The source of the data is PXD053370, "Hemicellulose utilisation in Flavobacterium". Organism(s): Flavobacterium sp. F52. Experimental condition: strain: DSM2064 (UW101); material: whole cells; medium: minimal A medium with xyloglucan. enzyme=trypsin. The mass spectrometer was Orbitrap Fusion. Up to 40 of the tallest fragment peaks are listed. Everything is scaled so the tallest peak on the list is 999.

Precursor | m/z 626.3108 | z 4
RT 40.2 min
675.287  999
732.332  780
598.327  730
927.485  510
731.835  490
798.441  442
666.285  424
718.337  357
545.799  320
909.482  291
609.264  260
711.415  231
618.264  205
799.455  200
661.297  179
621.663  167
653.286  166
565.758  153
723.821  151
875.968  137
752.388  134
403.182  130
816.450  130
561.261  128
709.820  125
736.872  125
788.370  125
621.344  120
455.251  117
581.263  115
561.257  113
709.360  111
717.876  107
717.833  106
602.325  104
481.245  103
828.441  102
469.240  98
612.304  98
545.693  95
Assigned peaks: [(598.327, "y6"), (609.264, "b10-H2O 2+"), (618.264, "b10 2+"), (666.285, "b11-H2O 2+"), (675.287, "b11 2+"), (711.415, "y7"), (731.835, "b12 2+"), (732.332, "b12 2+ isotope"), (788.370, "b13 2+"), (798.441, "y8"), (927.485, "y9")]
Peptide: KEDNEHFTFSNLIESIGGHSIK
Probability correct: 0.90
Modified residues: none; Elemental formula: C110H168N30O37; Theoretical neutral mass: 2501.2187 Da; Precursor mass error: -1.8 ppm; Bonds covered: 7 of 21; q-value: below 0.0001; Measured neutral mass: 2501.214 Da; Stretches of unproven order: K1-S10, G17-K22